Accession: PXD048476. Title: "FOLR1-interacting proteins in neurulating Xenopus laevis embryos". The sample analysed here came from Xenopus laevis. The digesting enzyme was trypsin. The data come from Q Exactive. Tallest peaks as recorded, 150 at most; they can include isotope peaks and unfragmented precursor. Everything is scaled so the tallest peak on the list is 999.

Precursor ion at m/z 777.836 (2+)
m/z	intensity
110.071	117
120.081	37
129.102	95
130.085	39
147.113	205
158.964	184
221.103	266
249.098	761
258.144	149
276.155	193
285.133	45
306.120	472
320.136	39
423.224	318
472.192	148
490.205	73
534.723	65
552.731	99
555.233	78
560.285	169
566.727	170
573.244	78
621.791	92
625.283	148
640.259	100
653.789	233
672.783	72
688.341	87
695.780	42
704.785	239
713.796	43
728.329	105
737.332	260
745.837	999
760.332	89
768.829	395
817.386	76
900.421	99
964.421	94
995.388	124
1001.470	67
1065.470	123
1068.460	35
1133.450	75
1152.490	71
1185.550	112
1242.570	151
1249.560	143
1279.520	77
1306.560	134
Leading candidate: [-17.0265]-QHGPSTM[+15.9949]EQHFEK
Chance of being right: 0.99
Also possible: none found
Mods: cyclisation to pyroglutamate on the N-terminus and oxidation on M7
Molecular formula: C66H95N19O23S
Calculated monoisotopic mass: 1553.6569 Da
Bond coverage: 11 of 12
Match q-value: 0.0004
Neutral mass: 1553.657 Da
Assignments: 745.837 [precursor-CH4SO++] | 249.098 [b2] | 306.120 [b3] | 768.829 [precursor-H2O++] | 423.224 [y3] | 221.103 [a2] | 704.785 [b12++] | 653.789 [y11++] | 147.113 [y1] | 276.155 [y2] | 566.727 [b10++] | 560.285 [y4] | 1242.570 [y11-CH4SO] | 258.144 [y2-H2O] | 472.192 [b5-H2O] | 625.283 [y10++] | 1249.560 [y10] | 1306.560 [y11] | 995.388 [b9] | 1065.470 [y8] | 110.071 [Imm-H] | 1185.550 [y10-CH4SO] | 640.259 [b11++] | 900.421 [y7-CH4SO] | 129.102 [y1-H2O] | 964.421 [y7] | 621.791 [y11-CH4SO++] | 688.341 [y5] | 573.244 [b6-H2O] | 1279.520 [b11] | 817.386 [y6] | 490.205 [b5] | 1152.490 [y9] | 1001.470 [y8-CH4SO] | 285.133 [int HF] | 695.780 [b12-H2O++] | 130.085 [y1-NH3] | 120.081 [Imm-F]